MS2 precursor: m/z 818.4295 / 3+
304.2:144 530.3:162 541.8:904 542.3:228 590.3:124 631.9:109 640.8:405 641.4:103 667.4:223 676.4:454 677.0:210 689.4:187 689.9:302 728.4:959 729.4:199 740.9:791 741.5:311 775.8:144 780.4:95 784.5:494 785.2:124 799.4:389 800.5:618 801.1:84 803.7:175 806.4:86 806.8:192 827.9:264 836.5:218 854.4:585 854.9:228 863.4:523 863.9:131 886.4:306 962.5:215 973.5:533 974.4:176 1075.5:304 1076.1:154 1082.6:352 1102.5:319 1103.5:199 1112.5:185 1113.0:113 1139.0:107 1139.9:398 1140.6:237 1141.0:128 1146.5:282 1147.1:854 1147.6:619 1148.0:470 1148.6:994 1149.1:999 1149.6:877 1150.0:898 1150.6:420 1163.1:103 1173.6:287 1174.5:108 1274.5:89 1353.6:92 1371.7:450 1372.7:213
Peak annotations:
304.2,y2 +ER
530.3,y4 +PE
728.4,y6 +PT
799.4,y7 +A
886.4,y8 +S
973.5,y9 +S
1102.5,y10 +E
1173.6,y11 +A
1274.5,y12 +T
1371.7,y13 +P
1082.6,b5
541.8,b5++
590.3,b6++ +P
640.8,b7++ +T
676.4,b8++ +A
740.9,b9++ +E
784.5,b10++ +S
827.9,b11++ +S
863.4,b12++ +A
962.5,b14++ +PT
1075.5,b16++ +PE
1139.9,b17++ +E
854.4,b12-H2O++
806.4,y16-H2O++ or b2-H2O
729.4,y6 iso1
974.4,y9 iso1
1103.5,y10 iso1
1174.5,y11 iso1
1372.7,y13 iso1
First choice: (tmtpro)-K(tmtpro)SSGNPTAESSAPTPEER
How sure: very strong
Other contenders: none found
Molecular formula: C90[13C]14H171N25[15N]4O38; Calculated monoisotopic mass: 2452.2691 Da; Error: -1.0 ppm; Backbone bonds with an ion: 11 of 17; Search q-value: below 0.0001; From protein: serine-type D-Ala-D-Ala carboxypeptidase (KY5_3489c, A0A291QAI1); Species: Streptomyces formicae

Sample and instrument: Species: Streptomyces formicae. Sample details: material: whole-cell biomass; medium: SFM agar; time: 5 days growth. Proteins were cut into peptides with trypsin. Instrument used: Orbitrap Eclipse. Fragmentation used: CID. Fragment masses are of low resolution, good to about 0.5 m/z.